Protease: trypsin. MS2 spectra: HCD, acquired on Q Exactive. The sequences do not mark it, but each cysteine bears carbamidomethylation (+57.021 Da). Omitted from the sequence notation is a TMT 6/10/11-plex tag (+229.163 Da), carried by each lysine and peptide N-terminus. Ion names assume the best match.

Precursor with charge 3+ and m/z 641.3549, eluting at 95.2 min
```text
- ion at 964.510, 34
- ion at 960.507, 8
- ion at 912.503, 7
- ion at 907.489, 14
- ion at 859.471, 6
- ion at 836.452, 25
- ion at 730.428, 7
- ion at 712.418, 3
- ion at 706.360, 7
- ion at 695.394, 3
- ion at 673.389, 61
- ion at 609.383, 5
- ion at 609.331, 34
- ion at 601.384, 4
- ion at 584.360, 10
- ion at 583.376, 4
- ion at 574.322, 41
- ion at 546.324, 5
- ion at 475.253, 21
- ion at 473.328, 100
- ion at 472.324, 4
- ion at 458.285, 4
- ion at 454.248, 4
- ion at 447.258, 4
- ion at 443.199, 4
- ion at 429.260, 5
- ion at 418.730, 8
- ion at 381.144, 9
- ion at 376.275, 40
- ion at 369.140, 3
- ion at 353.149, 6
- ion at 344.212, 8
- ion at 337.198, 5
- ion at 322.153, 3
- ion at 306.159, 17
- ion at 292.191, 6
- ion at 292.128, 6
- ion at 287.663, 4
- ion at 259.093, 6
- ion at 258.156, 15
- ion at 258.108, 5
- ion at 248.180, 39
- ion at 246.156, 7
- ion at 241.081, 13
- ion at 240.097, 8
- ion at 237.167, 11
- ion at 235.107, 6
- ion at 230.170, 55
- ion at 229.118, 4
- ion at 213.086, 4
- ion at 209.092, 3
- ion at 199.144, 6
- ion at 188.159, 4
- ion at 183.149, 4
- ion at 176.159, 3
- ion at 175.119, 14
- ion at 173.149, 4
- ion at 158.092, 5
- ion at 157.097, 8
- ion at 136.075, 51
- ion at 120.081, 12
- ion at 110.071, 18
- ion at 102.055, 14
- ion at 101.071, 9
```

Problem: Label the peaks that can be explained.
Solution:
473.328 → y2
673.389 → b4
230.170 → whole tag
136.075 → Imm-Y
574.322 → b3
376.275 → y1
964.510 → b7
836.452 → b5
475.253 → b2
102.055 → Imm-E
907.489 → b6
241.081 → int EE-H2O
237.167 → y2(2+)
584.360 → y3-NH3
101.071 → Imm-Q
157.097 → int GV
344.212 → b1
240.097 → int EQ-H2O
730.428 → y4
235.107 → int YA
292.128 → int YAG
259.093 → int EE
859.471 → y5
199.144 → int VV
546.324 → a3
258.108 → int EQ
229.118 → int VE
601.384 → y3
447.258 → a2
583.376 → y3-H2O
712.418 → y4-H2O

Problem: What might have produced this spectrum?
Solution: NMVVYAGVEEQPK
Certainty: confident, 99%

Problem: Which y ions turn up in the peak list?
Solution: y1, y2, y3, y4 and y5.

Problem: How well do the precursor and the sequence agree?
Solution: The m/z calculates to 641.3534, so the error is +2.3 ppm.

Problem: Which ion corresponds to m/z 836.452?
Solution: The identity of the m/z 836.452 peak is b5: the first 5 residues (NMVVY), charge 1+.

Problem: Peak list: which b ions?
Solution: b1, b2, b3, b4, b5, b6 and b7.